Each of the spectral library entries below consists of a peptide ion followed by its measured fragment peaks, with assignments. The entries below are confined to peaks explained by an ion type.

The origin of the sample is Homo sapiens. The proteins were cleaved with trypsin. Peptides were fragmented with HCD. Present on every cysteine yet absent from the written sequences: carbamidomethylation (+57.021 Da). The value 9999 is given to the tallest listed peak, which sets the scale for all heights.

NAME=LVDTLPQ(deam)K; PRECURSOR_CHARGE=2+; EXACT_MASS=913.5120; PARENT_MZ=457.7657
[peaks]
129.103 (854) (y1-H2O)
130.087 (277) (y1-NH3)
147.113 (729) (y1)
185.166 (9662) (a2)
187.145 (109) (internal TL-CO)
197.129 (887) (internal TL-H2O)
199.072 (177) (internal DT-H2O)
199.109 (584) (internal PQ(deam)-CO)
213.160 (1833) (b2)
215.141 (171) (internal TL)
217.083 (204) (internal DT)
227.104 (1183) (internal PQ(deam))
258.146 (276) (y2-H2O)
276.156 (226) (y2)
328.186 (142) (b3)
355.199 (615) (y3-H2O)
373.209 (9369) (y3)
401.222 (159) (y7^2+)
411.226 (159) (b4-H2O)
486.294 (704) (y4)
587.341 (1739) (y5)
684.359 (829) (y6-H2O)
702.370 (9999) (y6)
801.434 (2544) (y7)
END
Probability correct: 99%

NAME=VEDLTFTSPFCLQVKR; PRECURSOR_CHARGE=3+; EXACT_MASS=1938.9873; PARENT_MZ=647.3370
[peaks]
101.071 (970) (immonium Q)
102.055 (1875) (immonium E)
120.081 (7372) (immonium F)
157.097 (733) (internal SP-CO)
175.119 (3855) (y1)
185.092 (594) (internal SP)
187.143 (804) (internal LT-CO)
197.128 (812) (internal LT-H2O)
201.123 (9999) (a2)
215.139 (1003) (internal LT)
217.133 (1648) (internal PF-CO)
221.128 (4292) (internal TF-CO)
227.065 (993) (internal ED-H2O)
229.118 (5580) (b2)
231.113 (1240) (internal TF-H2O)
245.076 (1341) (internal ED)
245.128 (850) (internal PF)
249.122 (2024) (internal TF)
303.213 (1035) (y2)
312.154 (2295) (internal DLT-H2O)
314.150 (1031) (internal SPF-H2O)
330.164 (1207) (internal DLT)
332.161 (1055) (internal SPF)
344.144 (4419) (b3)
402.279 (856) (y3)
405.158 (935) (internal PFC)
475.764 (654) (y7^2+)
524.291 (3496) (y8^2+)
567.806 (932) (y9^2+)
643.423 (1763) (y5)
803.454 (3154) (y6)
950.524 (2912) (y7)
1030.543 (641) (y8-NH3)
1047.573 (6464) (y8)
1134.605 (2658) (y9)
1235.654 (2042) (y10)
END
Probability correct: 99%